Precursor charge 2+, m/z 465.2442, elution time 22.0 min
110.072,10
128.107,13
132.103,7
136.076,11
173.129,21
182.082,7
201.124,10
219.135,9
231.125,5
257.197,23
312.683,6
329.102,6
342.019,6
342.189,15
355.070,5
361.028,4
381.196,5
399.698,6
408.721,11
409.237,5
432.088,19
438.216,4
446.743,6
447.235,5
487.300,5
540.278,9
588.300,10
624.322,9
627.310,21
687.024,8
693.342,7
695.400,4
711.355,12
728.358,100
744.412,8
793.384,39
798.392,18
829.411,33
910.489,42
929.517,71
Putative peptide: GQRPGQSSL - 98%
Calculated mass: 928.4726 Da; Matched intensity: 17%; Cleavages seen: 4 of 8; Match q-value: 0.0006; Protein: Protein Shroom4 (SHROOM4, Q9ULL8); Location: 688-696; Observed mass: 928.474 Da; Stretches of unproven order: G1-R3, P4-Q6
Peak identities:
132.10  y1
219.14  y2
588.30  y6
342.19  b3
624.32  b6
711.36  b7
798.39  b8
399.70  b8++
201.12  y2-H2O
693.34  b7-H2O

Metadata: Organism of origin: Homo sapiens. Digestion enzyme: none used. Note that the instrument was Orbitrap Ascend.